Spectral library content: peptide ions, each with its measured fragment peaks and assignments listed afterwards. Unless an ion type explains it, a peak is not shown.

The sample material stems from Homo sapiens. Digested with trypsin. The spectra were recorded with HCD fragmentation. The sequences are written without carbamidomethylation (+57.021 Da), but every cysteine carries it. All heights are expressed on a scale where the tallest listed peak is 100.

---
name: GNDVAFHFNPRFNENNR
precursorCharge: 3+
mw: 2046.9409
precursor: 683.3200
mz: [110.072, 155.045, 172.072, 175.119, 269.088, 270.071, 287.098, 369.143, 403.204, 523.758, 580.784, 645.808, 654.312, 714.329, 722.844, 723.345, 793.357, 796.381, 831.900, 832.395, 938.946, 939.450]
ab: [6, 5, 29, 8, 9, 9, 53, 8, 8, 12, 10, 6, 51, 6, 59, 69, 11, 64, 60, 100, 10, 18]
annotation: ["imm H", "b2-NH3", "b2", "y1", "b3-H2O", "b3-NH3", "b3", "b4-NH3", "y3", "y8²⁺", "y9²⁺", "y10-NH3²⁺", "y10²⁺", "y11-NH3²⁺", "y11²⁺", "y11²⁺ isotope", "y6", "y12²⁺", "y13²⁺", "y13²⁺ isotope", "y15²⁺", "y15²⁺ isotope"]
Certainty: 0.99